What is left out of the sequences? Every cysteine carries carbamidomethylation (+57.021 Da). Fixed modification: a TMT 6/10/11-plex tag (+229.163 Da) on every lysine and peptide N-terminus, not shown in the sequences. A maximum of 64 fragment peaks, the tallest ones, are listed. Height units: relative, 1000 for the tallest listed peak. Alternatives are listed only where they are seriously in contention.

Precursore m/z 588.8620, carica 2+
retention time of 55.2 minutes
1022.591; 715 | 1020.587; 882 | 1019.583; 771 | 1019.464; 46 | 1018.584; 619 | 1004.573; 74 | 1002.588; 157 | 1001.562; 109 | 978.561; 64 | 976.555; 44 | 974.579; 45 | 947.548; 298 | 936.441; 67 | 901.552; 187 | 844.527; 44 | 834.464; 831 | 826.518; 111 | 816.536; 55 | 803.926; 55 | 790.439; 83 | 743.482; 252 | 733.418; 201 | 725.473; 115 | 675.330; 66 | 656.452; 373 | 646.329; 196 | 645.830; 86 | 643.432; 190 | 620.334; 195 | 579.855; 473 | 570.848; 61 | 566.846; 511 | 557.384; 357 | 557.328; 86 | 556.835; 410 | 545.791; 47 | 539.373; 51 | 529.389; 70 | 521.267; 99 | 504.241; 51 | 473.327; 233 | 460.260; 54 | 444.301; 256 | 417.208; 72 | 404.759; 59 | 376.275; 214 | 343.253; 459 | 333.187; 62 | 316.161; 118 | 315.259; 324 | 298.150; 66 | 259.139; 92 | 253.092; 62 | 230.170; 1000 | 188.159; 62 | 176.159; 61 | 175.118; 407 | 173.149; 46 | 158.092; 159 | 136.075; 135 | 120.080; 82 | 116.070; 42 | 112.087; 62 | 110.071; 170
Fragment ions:
- 230.170: cleaved tag
- 834.464: y8
- 579.855: precursor-H2O^2
- 343.253: b1
- 175.118: y1
- 656.452: b4
- 557.384: b3
- 315.259: a1
- 444.301: b2
- 743.482: b5
- 733.418: y7
- 620.334: y6
- 901.552: b7
- 158.092: y1-NH3
- 316.161: y3-NH3
- 725.473: b5-H2O
- 826.518: b6-H2O
- 521.267: y5
- 259.139: y2-NH3
- 417.208: y4-NH3
- 529.389: a3
- 333.187: y3
- 112.087: imm R-NH3
- 816.536: a6
- 504.241: y5-NH3
- 539.373: b3-H2O
- 844.527: b6
Peptide call: LTIVSTGTR
Estimated confidence: 99%
Competing matches: n/a
Mods: only the fixed ones | Elemental formula: C48[13C]4H94N13[15N]O16 | Theoretical neutral mass: 1175.7077 Da | Intensity explained: 48% | Bonds covered: 8 of 8 | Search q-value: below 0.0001 | Residues whose order the peaks leave open: none

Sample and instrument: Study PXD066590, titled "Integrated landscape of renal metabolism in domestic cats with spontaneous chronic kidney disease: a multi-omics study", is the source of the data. The analysed material came from Felis catus. Experimental condition: material: kidney cortex. Protease used: trypsin. MS instrument: Orbitrap Fusion Lumos.